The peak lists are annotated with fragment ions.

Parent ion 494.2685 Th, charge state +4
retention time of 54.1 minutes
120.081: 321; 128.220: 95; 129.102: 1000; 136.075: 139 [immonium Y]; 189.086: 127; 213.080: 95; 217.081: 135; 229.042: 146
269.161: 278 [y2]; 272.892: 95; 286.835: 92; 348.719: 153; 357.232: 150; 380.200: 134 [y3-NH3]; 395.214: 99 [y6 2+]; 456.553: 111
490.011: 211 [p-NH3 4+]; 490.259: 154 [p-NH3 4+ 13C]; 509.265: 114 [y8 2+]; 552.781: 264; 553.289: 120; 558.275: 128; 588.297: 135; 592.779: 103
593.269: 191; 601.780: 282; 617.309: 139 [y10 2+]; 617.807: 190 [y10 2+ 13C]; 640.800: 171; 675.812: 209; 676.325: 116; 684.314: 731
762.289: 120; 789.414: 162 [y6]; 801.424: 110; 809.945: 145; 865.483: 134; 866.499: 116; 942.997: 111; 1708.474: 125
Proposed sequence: KLKEELSEVETKYQHL [fairly high, 90%]
Modifications: none
Elemental formula: C88H144N22O29
Intensity explained: 22%
Bond coverage: 4 of 15
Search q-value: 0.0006
From protein: Early endosome antigen 1 (EEA1, Q15075)
Protein positions: 376-391
Species: Homo sapiens
Stretches of unproven order: K1-L6, S7-E8, V9-E10, T11-Q14, H15-L16

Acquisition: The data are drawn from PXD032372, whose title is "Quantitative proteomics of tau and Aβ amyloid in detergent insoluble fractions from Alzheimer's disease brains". Sample organism: Homo sapiens. The sample: material: frontal cortex; clinical group: Alzheimer's disease. The proteins were cleaved with Lys-N. For these measurements the instrument was Orbitrap Eclipse and fragmentation was done by HCD.